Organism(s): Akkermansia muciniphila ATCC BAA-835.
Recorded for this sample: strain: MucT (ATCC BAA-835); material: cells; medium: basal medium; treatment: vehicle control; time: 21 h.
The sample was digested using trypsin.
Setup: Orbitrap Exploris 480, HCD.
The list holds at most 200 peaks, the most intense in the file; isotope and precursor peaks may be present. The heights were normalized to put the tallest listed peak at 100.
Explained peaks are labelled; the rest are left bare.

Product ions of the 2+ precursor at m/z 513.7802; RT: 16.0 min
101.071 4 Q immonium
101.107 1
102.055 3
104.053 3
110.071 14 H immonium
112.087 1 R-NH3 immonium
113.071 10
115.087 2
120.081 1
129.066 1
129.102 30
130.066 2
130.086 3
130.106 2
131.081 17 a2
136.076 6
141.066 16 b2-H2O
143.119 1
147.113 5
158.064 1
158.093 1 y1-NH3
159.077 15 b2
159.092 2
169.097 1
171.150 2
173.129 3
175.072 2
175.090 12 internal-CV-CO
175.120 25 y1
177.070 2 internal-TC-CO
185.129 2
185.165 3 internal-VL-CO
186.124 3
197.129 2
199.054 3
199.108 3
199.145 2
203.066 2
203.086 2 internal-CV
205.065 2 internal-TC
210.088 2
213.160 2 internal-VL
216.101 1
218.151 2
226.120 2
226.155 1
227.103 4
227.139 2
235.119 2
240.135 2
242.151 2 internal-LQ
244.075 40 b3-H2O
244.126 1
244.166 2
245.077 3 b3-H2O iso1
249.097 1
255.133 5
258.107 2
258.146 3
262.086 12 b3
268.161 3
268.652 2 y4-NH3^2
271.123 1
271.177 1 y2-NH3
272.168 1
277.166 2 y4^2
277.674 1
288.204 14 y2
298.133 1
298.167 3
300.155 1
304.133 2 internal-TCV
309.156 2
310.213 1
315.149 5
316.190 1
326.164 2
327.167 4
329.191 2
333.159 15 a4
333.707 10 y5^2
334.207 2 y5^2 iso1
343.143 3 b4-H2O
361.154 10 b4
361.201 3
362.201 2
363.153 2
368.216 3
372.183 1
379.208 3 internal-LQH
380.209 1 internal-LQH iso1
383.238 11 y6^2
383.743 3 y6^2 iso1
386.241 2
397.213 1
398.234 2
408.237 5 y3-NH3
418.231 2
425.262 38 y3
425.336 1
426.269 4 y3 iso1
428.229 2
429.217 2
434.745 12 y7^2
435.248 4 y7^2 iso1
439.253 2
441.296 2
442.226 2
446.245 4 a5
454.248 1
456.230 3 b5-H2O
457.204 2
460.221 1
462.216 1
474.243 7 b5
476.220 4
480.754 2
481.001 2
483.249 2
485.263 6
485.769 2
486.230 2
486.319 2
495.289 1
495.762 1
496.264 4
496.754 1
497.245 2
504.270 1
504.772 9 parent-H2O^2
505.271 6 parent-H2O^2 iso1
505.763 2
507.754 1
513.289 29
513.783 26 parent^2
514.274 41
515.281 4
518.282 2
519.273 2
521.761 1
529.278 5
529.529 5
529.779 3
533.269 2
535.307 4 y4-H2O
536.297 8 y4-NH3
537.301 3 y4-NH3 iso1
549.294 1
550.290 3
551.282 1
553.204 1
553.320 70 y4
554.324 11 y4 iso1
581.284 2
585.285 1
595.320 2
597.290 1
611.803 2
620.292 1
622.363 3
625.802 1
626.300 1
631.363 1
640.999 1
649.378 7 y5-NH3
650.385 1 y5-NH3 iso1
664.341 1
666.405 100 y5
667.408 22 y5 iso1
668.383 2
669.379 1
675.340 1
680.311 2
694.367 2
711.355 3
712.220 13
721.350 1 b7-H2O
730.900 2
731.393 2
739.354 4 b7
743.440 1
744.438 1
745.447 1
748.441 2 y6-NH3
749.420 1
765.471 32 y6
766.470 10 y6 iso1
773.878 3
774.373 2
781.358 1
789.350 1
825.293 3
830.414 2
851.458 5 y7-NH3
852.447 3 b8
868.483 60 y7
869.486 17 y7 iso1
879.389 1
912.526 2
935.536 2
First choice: GTCVLQHIR
Conf.: 99%
Modified residues: none; Chemical formula: C43H75N15O12S; Theoretical neutral mass: 1025.5440 Da; Backbone bonds with an ion: 7 of 8; Protein: Alpha-2-macroglobulin domain protein (Amuc_1565, B2ULJ9); Position in protein: 973-981; Measured neutral mass: 1025.546 Da; Order not fixed by the main ion series: G1-T2